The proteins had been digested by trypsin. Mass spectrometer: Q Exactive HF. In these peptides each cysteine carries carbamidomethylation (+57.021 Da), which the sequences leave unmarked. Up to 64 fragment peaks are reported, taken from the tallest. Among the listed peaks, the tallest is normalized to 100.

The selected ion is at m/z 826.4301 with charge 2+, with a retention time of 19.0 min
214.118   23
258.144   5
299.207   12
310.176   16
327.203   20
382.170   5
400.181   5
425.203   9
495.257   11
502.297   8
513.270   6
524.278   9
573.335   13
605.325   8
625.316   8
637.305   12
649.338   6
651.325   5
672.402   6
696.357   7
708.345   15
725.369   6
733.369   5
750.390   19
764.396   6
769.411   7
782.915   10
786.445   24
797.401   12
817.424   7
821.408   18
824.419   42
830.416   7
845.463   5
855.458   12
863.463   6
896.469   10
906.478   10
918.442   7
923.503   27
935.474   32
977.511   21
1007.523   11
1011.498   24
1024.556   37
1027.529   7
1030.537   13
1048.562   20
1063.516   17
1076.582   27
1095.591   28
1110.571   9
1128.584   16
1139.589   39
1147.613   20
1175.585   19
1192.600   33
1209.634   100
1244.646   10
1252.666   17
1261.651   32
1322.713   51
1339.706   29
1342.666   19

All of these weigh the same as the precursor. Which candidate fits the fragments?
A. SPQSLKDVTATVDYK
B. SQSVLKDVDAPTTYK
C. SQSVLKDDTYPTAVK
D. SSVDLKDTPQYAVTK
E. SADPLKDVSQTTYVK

Pick A, SPQSLKDVTATVDYK. A count of matched b and y ions gives 18 for A, 3 for B, 1 for C, 1 for D and 1 for E.

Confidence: almost certain, 99%
Peak labels:
310.176 → y2+
382.170 → b4-H2O+
400.181 → b4+
425.203 → y3+
495.257 → b5-H2O+
513.270 → b5+
524.278 → y4+
605.325 → b12-H2O++
625.316 → y5+
696.357 → y6+
725.369 → y13-H2O++
782.915 → y14++
797.401 → y7+
817.424 → p-H2O++
855.458 → b8+
896.469 → y8+
1011.498 → y9+
1027.529 → b10+
1110.571 → b11-H2O+
1128.584 → b11+
1139.589 → y10+
1209.634 → b12-H2O+
1252.666 → y11+
1339.706 → y12+
1342.666 → b13+